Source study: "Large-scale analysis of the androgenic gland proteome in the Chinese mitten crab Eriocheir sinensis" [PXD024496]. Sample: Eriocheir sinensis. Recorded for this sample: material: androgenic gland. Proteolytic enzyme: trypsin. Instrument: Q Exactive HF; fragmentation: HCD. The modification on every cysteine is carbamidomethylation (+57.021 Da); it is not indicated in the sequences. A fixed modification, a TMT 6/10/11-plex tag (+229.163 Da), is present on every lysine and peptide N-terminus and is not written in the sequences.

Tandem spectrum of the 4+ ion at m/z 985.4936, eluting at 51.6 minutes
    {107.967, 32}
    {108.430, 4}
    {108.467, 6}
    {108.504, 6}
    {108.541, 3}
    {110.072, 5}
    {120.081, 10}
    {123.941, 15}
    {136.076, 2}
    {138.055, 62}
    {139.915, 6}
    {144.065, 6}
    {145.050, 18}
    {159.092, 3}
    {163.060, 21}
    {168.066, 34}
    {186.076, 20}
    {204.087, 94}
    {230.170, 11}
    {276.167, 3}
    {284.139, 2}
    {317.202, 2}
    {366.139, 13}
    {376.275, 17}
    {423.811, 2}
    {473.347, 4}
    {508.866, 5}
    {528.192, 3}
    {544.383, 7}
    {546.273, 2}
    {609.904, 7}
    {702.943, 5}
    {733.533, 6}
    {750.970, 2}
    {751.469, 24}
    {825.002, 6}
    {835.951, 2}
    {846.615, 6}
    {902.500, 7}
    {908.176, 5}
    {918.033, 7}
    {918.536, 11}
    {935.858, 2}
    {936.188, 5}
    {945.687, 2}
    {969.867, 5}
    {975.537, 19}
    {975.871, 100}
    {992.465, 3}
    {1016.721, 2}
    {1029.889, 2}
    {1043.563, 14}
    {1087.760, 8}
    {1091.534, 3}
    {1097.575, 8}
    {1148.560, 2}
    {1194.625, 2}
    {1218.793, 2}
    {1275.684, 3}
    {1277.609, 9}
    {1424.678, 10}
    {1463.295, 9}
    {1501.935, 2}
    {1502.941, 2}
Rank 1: SN[Glycan:HexNAc2Hex5]ETQVGEFPWMAAVLKK [fairly confident]
Protein: Prophenoloxidase-activating factor (PPAF, D1G5I3)
Measured neutral mass: 3937.945 Da
Ion assignments: y_1 = 376.275 | y_2 = 733.533 | y_3 = 846.615 | y_3²⁺ = 423.811 | y_4 = 945.687 | y_4²⁺ = 473.347 | y_5 = 1016.721 | y_5²⁺ = 508.866 | y_6 = 1087.760 | y_6²⁺ = 544.383 | y_7 = 1218.793 | y_7²⁺ = 609.904 | y_8²⁺ = 702.943 | y_9 = 1501.935 | y_9²⁺ = 751.469 | y_10²⁺ = 825.002 | y_12²⁺ = 918.033 | b_1 = 317.202 | HexNAc fragment oxonium = 138.055 | HexNAc fragment oxonium = 144.065 | HexNAc-2H2O oxonium = 168.066 | HexNAc-H2O oxonium = 186.076 | HexNAc oxonium = 204.087 | HexHexNAc oxonium = 366.139 | Hex2HexNAc oxonium = 528.192 | Y0³⁺ = 908.176 | Y1³⁺ = 975.871 | Y2³⁺ = 1043.563 | Y3³⁺ = 1097.575 | Y1²⁺ = 1463.295 | int PW = 284.139 | imm(F) = 120.081 | imm(W) = 159.092 | tag ion = 230.170 | y_12²⁺ M+1 = 918.536 | y_9 M+1 = 1502.941